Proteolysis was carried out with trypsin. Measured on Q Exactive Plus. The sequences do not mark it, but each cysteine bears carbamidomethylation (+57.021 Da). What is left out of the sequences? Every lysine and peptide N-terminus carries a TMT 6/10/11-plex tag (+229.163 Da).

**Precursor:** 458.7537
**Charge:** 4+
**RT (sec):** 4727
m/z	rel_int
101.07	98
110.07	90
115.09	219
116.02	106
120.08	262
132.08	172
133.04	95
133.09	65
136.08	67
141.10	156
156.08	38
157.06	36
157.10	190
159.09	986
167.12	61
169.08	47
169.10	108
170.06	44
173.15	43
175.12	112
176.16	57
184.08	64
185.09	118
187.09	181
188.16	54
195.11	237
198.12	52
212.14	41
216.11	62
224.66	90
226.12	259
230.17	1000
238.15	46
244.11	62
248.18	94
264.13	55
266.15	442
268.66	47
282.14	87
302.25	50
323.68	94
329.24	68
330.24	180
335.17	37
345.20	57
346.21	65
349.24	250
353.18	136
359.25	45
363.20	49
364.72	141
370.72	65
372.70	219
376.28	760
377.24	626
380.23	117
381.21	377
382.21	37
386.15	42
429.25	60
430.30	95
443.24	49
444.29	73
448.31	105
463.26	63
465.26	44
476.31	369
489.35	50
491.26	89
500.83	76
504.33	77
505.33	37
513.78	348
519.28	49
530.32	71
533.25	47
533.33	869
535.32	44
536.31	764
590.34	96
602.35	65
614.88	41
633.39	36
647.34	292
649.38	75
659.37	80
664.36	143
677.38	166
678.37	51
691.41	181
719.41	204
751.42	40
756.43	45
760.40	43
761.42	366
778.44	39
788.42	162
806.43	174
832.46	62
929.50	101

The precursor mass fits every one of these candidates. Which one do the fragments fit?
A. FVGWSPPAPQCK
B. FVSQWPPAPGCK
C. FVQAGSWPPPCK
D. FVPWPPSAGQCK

Answer: A, FVGWSPPAPQCK.

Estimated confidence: secure
Interpreted peaks: {"imm. Q": 101.07, "imm. F": 120.08, "imm. C(cam)": 133.04, "int(PA-28)": 141.10, "int(VG)": 157.10, "imm. W": 159.09, "int(PP-28)": 167.12, "int(PA)": 169.10, "int(SP)": 185.09, "int(PP)": 195.11, "int(PQ-28)": 198.12, "int(GW-28)": 216.11, "int(PQ)": 226.12, "tag ion": 230.17, "int(GW)": 244.11, "int(SPP-18)": 264.13, "int(PPA)": 266.15, "y2^2": 268.66, "int(SPP)": 282.14, "a1": 349.24, "int(SPPA)": 353.18, "y1-17": 359.25, "int(PPAP)": 363.20, "y4-17^2": 372.70, "y1": 376.28, "b1": 377.24, "y4^2": 381.21, "int(PQC)": 386.15, "a2": 448.31, "y6^2": 465.26, "b2": 476.31, "int(PPAPQ)": 491.26, "a3": 505.33, "y7^2": 513.78, "y2-17": 519.28, "b3": 533.33, "y2": 536.31, "y3-17": 647.34, "y3": 664.36, "a4": 691.41, "b4": 719.41, "y4": 761.42, "a5": 778.44, "b5-18": 788.42, "b5": 806.43, "y5": 832.46}